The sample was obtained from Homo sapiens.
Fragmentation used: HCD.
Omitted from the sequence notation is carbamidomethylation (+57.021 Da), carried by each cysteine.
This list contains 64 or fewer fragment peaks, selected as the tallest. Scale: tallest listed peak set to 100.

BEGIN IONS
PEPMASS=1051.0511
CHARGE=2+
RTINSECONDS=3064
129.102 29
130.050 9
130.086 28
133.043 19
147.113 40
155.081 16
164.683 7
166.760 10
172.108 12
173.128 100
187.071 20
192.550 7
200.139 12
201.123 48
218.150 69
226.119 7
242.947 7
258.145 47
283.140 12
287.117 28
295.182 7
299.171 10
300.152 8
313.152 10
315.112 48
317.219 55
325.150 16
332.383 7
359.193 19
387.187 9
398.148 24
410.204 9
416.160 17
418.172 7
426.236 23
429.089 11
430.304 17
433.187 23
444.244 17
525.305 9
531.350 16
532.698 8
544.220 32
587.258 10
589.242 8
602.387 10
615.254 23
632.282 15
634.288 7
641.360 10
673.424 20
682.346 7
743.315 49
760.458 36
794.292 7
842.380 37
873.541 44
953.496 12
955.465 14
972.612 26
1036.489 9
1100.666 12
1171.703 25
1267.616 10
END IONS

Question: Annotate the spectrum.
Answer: y1 +K at 147.113 | y2 +A at 218.150 | y3 +V at 317.219 | y4 +I at 430.304 | y5 +T at 531.350 | y6 +A at 602.387 | y7 +A at 673.424 | y8 +S at 760.458 | y9 +L at 873.541 | y10 +V at 972.612 | y11 +Q at 1100.666 | y12 +A at 1171.703 | b2 +SL at 201.123 | b3 +G at 258.145 | b4 +E at 387.187 | y1-H2O at 129.102 | y1-NH3 at 130.086 | y2-H2O at 200.139 | a2 at 173.128 | a4 at 359.193 | internal PG at 155.081 | internal GE at 187.071 | internal AQV at 299.171 | internal PGC at 315.112 | internal PGCT at 416.160 | internal PGCTQ at 544.220 | internal PGCTQA at 615.254 | imm. C(cam) at 133.043

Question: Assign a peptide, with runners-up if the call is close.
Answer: SLGEPGCTQAQVLSAATIVAK
Certainty: 99%